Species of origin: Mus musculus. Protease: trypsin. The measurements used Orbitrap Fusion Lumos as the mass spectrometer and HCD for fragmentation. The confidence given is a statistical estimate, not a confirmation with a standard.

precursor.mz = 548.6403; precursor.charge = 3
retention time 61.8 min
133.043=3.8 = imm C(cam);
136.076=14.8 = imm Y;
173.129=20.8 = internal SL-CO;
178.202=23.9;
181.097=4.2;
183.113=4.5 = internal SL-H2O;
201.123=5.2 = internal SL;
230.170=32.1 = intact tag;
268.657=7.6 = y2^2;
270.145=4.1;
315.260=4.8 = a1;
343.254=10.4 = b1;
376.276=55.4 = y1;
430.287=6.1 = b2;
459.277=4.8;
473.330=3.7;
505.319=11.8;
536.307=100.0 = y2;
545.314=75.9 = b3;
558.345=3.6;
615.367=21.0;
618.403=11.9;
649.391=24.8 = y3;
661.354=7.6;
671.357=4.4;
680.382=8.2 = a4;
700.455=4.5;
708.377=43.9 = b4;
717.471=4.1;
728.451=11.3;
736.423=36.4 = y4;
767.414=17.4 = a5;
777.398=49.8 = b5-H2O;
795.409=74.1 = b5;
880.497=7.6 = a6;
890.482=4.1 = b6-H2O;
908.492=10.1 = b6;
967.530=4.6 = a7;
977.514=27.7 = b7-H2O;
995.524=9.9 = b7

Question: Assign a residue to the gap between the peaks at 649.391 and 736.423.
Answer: Between the peaks lies a gap of 87.032, matching serine (S), for which the residue mass is 87.032.

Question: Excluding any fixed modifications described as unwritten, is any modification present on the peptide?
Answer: Yes. Modification list: a TMT 6/10/11-plex tag on the N-terminus, carbamidomethylation on C9 and a TMT 6/10/11-plex tag on K10.

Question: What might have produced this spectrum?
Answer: [+229.1629]-LSDYSLSLC[+57.0215]K[+229.1629] (0.99)

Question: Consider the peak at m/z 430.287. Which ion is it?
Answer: m/z 430.287 is identified as b2, representing the first 2 residues (LS), charge 1+.

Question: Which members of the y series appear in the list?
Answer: y1, y2, y3 and y4.

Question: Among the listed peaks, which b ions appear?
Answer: b1, b2, b3, b4, b5, b6 and b7.